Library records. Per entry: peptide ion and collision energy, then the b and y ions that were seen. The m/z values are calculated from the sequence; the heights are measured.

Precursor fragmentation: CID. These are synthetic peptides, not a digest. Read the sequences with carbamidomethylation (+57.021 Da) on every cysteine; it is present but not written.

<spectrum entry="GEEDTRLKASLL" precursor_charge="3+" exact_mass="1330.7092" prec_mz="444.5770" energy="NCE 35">
<m_z>132.102 187.071 245.186 316.114 322.721 332.218 344.648 401.190 403.255 431.141 451.295 465.238 500.757 508.809 531.350 532.189 544.273 573.330 644.434 688.290 800.535 801.374 929.469 1016.610 1087.538</m_z>
<height>13 13 1 1 1 1 1 30 1 6 22 1 1 10 1 2 1 100 1 1 1 1 1 1 1</height>
<ion>"y1" "b2" "y2" "b3" "y6^2" "y3" "b6^2" "b7^2" "y4" "b4" "y8^2" "b8^2" "b9^2" "y9^2" "y5" "b5" "b10^2" "y10^2" "y6" "b6" "y7" "b7" "b8" "y9" "b10"</ion>
</spectrum>

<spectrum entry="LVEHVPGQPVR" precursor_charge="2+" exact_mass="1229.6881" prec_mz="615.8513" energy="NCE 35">
<m_z>175.119 213.160 274.187 278.664 327.190 338.195 342.202 371.240 376.724 430.735 445.254 479.261 499.299 509.775 528.795 556.320 559.309 578.330 653.373 675.382 732.404 752.441 860.462 889.500 957.515 1018.543 1056.584 1117.611</m_z>
<height>1 1 1 1 1 1 1 3 1 1 7 11 2 10 1 2 3 52 100 1 1 14 3 5 1 2 3 1</height>
<ion>"y1" "b2" "y2" "y5^2" "y6^2" "b6^2" "b3" "y3" "y7^2" "b8^2" "y8^2" "b4" "y4" "y9^2" "b10^2" "y5" "y10^2" "b5" "y6" "b6" "b7" "y7" "b8" "y8" "b9" "y9" "b10" "y10"</ion>
</spectrum>

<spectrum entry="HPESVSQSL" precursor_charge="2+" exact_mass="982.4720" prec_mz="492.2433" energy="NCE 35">
<m_z>219.134 226.100 235.119 275.635 319.151 347.193 364.162 383.180 426.696 434.225 451.194 533.293 550.262 620.325 637.294 749.368 765.353 846.420 852.385</m_z>
<height>37 1 3 1 1 6 2 4 100 18 2 5 28 1 11 1 66 1 29</height>
<ion>"y2" "b4^2" "b2" "b5^2" "b6^2" "y3" "b3" "b7^2" "b8^2" "y4" "b4" "y5" "b5" "y6" "b6" "y7" "b7" "y8" "b8"</ion>
</spectrum>

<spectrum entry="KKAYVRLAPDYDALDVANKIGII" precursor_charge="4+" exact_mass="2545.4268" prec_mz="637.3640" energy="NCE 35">
<m_z>197.460 245.186 246.152 249.494 257.197 272.197 287.189 302.207 328.234 329.218 343.219 364.737 373.737 381.561 414.271 415.292 430.279 465.798 471.785 474.258 491.298 497.937 514.324 528.327 543.386 563.845 571.838 573.974 590.366 621.359 630.676 653.369 657.429 686.053 702.890 710.883 728.466 740.407 746.401 746.467 760.404 802.943 808.930 827.535 844.449 859.551 860.457 909.991 930.588 942.562 945.510 1002.531 1027.641 1028.575 1055.646 1066.579 1126.683 1142.668 1145.626 1151.631 1241.710 1305.731 1420.758 1604.880</m_z>
<height>1 8 2 1 1 1 1 8 1 1 1 1 1 1 6 14 1 7 5 2 2 8 4 3 10 7 27 21 3 8 1 2 39 1 2 4 51 5 34 34 2 14 4 7 1 1 100 18 2 8 3 7 2 5 1 5 1 6 1 19 1 1 1 1</height>
<ion>"b5^3" "y2" "b4^2" "b6^3" "b2" "y5^2" "b7^3" "y3" "b3" "y6^2" "b9^3" "y7^2" "b6^2" "b10^3" "y8^2" "y4" "b7^2" "b8^2" "y9^2" "b12^3" "b4" "b13^3" "b9^2" "y10^2" "y5" "y11^2" "b10^2" "b15^3" "b5" "y12^2" "b17^3" "b11^2" "y6" "y19^3" "y13^2" "b12^2" "y7" "y20^3" "b13^2" "b6" "y14^2" "b14^2" "y15^2" "y8" "y16^2" "b7" "b15^2" "b16^2" "b8" "y9" "b17^2" "b18^2" "b9" "y19^2" "y10" "b19^2" "y11" "b10" "y21^2" "b21^2" "y12" "b11" "b12" "b14"</ion>
</spectrum>

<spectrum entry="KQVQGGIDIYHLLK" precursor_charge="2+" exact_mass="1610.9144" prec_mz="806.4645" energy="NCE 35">
<m_z>257.161 260.197 356.211 356.229 373.281 451.261 470.267 484.288 507.803 510.340 536.313 541.309 564.824 598.331 620.328 628.854 673.403 676.870 678.388 711.415 733.412 742.417 786.487 826.442 901.514 939.526 1014.598 1071.620 1102.589 1128.641 1239.648 1256.700 1352.732 1355.768 1465.816 1483.827</m_z>
<height>2 2 6 6 7 1 1 3 1 11 1 1 2 3 48 2 14 64 5 8 100 31 28 20 16 9 5 10 19 36 26 12 10 27 2 3</height>
<ion>"b2" "y2" "b7^2" "b3" "y3" "y7^2" "b9^2" "b4" "y8^2" "y4" "y9^2" "b5" "y10^2" "b6" "b11^2" "y11^2" "y5" "b12^2" "y12^2" "b7" "b13^2" "y13^2" "y6" "b8" "y7" "b9" "y8" "y9" "b10" "y10" "b11" "y11" "b12" "y12" "b13" "y13"</ion>
</spectrum>

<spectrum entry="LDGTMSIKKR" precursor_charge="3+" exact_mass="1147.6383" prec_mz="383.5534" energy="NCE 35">
<m_z>152.111 175.119 216.158 229.118 272.700 286.140 303.214 316.216 381.736 387.187 431.309 432.260 460.771 487.771 518.228 518.284 544.393 605.260 631.425 718.344 762.465 846.439 863.513</m_z>
<height>1 2 1 17 1 1 1 3 1 1 1 3 100 1 75 75 1 1 1 1 1 1 1</height>
<ion>"y2^2" "y1" "y3^2" "b2" "y4^2" "b3" "y2" "y5^2" "y6^2" "b4" "y3" "y7^2" "y8^2" "b9^2" "b5" "y9^2" "y4" "b6" "y5" "b7" "y6" "b8" "y7"</ion>
</spectrum>

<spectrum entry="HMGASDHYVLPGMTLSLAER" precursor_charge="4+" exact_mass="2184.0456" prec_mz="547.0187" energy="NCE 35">
<m_z>175.119 188.103 199.086 244.645 246.099 269.107 288.161 300.116 300.454 304.162 326.128 333.476 344.703 368.645 375.199 395.227 397.165 403.522 422.529 450.177 460.747 466.209 488.283 489.258 499.892 537.784 556.253 575.315 594.326 604.292 604.779 620.649 633.290 643.860 670.985 683.336 688.399 698.810 725.392 736.283 749.334 789.446 805.876 849.392 851.435 899.346 905.934 920.487 930.470 977.508 998.415 1074.561 1111.499</m_z>
<height>3 1 1 1 1 2 2 1 1 10 1 1 6 2 40 8 1 1 1 5 2 1 22 7 27 100 6 59 2 15 15 1 16 1 7 1 7 25 1 2 31 4 5 5 1 1 1 1 1 1 1 1 1</height>
<ion>"y1" "y3^2" "b4^2" "y4^2" "b7^3" "b2" "y5^2" "b6^2" "b8^3" "y2" "b3" "b9^3" "y6^2" "b7^2" "y3" "y7^2" "b4" "b11^3" "b12^3" "b8^2" "y8^2" "b13^3" "y4" "y9^2" "b14^3" "y10^2" "b10^2" "y5" "y11^2" "b17^3" "b11^2" "y17^3" "b12^2" "y12^2" "b19^3" "y19^3" "y6" "b13^2" "y13^2" "b7" "b14^2" "y7" "b15^2" "b16^2" "y15^2" "b8" "b17^2" "y8" "y17^2" "y9" "b9" "y10" "b10"</ion>
</spectrum>